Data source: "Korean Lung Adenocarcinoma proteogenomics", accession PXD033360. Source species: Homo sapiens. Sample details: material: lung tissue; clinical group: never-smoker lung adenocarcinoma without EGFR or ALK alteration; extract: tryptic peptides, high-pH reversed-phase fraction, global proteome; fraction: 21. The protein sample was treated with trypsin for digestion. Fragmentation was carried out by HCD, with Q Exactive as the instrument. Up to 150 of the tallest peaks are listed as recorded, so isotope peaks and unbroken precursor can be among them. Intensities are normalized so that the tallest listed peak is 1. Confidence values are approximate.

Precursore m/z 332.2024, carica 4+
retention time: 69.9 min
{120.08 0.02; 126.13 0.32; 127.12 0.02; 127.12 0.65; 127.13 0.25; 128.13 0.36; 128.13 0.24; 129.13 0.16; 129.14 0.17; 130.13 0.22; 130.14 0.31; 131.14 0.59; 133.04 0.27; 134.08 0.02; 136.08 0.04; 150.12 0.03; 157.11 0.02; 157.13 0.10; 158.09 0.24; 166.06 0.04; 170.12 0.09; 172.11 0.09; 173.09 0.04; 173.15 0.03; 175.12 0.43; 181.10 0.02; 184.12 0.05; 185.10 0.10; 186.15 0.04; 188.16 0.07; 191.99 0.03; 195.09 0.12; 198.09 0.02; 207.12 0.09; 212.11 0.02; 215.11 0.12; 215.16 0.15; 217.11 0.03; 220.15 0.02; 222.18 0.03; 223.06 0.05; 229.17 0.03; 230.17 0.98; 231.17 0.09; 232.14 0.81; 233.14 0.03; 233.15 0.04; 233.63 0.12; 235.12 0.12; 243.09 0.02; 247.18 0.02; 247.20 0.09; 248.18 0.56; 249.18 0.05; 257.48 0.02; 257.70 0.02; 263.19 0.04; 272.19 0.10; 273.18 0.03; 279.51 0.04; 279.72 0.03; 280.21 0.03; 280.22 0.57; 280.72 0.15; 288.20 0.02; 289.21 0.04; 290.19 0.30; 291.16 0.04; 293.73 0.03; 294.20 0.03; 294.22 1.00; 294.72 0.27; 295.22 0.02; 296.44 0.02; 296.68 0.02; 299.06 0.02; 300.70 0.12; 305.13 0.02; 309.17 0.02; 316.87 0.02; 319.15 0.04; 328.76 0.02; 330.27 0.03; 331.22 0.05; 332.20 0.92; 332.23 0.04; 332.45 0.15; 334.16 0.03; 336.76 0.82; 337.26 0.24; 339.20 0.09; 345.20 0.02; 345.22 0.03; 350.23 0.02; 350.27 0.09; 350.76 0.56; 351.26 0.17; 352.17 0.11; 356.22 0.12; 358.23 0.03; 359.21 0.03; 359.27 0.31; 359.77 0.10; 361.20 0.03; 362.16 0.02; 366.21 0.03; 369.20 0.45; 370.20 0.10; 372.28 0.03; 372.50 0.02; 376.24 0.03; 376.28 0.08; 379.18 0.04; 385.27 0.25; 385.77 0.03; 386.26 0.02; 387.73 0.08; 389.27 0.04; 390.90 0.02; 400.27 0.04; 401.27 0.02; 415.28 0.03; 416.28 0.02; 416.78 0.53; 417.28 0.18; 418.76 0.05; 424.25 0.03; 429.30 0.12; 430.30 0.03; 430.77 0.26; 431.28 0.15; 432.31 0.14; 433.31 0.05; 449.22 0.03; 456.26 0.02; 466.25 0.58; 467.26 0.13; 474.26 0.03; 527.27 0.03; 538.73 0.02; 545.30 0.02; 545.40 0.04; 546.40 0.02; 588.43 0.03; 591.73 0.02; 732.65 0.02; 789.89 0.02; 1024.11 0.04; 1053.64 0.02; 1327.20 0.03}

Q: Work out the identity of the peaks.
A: {"175.12": "y1", "232.14": "y2", "369.20": "y3", "185.10": "y3++", "466.25": "y4", "233.63": "y4++", "294.22": "b1++", "350.76": "b2++", "430.77": "b3++", "157.11": "y1-H2O", "158.09": "y1-NH3", "215.11": "y2-NH3", "352.17": "y3-NH3", "449.22": "y4-NH3", "305.13": "y5-NH3++", "332.20": "parent++++", "133.04": "imm C(cam)", "230.17": "tag ion", "126.13": "tag reporter", "127.12": "tag reporter", "127.12": "tag reporter", "127.13": "tag reporter", "128.13": "tag reporter", "128.13": "tag reporter", "129.13": "tag reporter", "129.14": "tag reporter", "130.13": "tag reporter", "130.14": "tag reporter", "131.14": "tag reporter", "231.17": "tag ion isotope", "233.14": "y2 isotope", "294.72": "b1++ isotope", "295.22": "b1++ 2nd isotope", "332.45": "parent++++ isotope", "351.26": "b2++ isotope", "370.20": "y3 isotope", "431.28": "b3++ isotope", "467.26": "y4 isotope"}

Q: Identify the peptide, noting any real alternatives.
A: [+229.1629]-K[+229.1629]LC[+57.0215]PHGR (firm)

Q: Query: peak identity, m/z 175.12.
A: What appears at m/z 175.12 is y1, namely the last residue (R), charge 1+.